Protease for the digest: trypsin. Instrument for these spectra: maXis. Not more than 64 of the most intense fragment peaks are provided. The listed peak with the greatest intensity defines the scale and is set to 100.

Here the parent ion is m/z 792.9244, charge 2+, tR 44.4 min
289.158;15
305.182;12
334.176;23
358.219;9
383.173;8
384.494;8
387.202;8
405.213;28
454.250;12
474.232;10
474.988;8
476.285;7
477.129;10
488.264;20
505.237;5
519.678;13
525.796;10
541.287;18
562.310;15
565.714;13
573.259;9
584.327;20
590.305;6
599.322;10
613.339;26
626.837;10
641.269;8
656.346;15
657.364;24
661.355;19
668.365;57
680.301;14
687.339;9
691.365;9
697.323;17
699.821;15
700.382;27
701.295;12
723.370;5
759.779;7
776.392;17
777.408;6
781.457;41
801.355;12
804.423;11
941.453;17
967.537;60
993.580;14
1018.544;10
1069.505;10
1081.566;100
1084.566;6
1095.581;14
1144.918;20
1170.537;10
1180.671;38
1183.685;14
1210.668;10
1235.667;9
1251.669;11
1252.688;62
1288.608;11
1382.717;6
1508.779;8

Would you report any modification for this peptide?
No modifications to list.

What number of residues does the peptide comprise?
14 residues in total.

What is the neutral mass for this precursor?
It is 1583.834 Da, since (m/z − 1.00728) × 2 gives that value.

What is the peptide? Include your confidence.
SVFAVNWISYLASK (confidence 99%)

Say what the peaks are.
305.182: y3, 334.176: b3, 387.202: b4-H2O, 405.213: b4, 541.287: y9++, 668.365: y6, 691.365: y12-NH3++, 1081.566: y9, 1251.669: y11

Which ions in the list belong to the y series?
y3, y6, y9 and y11.

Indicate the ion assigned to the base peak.
It is y9 at m/z 1081.566: the last 9 residues (NWISYLASK), charge 1+.

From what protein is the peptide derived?
Prolyl endopeptidase FAP (FAP, Q12884), residues 551 to 564.

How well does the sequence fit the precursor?
The theoretical m/z is 792.9247, which gives an error of -0.3 ppm.